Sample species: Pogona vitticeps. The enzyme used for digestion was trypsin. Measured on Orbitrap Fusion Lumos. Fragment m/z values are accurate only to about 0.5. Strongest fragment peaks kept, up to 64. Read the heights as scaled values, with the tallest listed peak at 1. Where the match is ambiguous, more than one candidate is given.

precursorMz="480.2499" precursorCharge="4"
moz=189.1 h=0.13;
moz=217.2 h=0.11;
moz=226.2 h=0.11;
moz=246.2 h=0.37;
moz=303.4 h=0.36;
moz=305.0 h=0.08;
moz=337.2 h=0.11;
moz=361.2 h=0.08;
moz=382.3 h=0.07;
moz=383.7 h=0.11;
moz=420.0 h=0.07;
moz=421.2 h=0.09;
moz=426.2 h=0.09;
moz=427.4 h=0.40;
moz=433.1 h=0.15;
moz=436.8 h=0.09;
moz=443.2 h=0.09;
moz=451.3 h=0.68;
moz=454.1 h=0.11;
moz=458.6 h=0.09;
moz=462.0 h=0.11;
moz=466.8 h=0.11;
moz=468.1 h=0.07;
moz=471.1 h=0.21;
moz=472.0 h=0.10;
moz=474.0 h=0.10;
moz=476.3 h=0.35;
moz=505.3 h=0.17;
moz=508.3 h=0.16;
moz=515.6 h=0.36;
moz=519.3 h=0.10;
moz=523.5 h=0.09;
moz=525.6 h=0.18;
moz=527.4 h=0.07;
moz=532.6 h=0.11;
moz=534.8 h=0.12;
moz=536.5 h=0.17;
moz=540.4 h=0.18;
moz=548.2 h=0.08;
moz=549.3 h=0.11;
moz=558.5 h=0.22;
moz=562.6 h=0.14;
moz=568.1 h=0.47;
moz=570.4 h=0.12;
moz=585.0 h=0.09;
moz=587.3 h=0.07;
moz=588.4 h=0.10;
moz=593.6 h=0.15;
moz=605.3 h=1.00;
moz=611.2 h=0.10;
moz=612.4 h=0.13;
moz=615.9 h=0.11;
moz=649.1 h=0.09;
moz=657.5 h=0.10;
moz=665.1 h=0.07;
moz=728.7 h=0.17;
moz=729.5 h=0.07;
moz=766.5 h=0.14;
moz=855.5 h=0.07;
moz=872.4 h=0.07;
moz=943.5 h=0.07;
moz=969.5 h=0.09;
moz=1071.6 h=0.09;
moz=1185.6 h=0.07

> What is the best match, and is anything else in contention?
SEKERIEAQNKPFDAR (very high)

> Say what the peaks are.
189.1 is a2; 217.2 is b2; 246.2 is y2; 303.4 is y5^2+; 361.2 is y3; 436.8 is b7^2+; 471.1 is b12^3+; 508.3 is y4; 525.6 is y13^3+; 527.4 is b9-H2O^2+; 536.5 is b9^2+; 558.5 is b14^3+; 568.1 is y14^3+; 587.3 is y5-H2O; 588.4 is y10^2+; 593.6 is b10^2+; 605.3 is y5; 611.2 is y15^3+; 612.4 is b5-H2O; 657.5 is b11^2+; 855.5 is b7-NH3; 943.5 is b8; 1071.6 is b9; 1185.6 is b10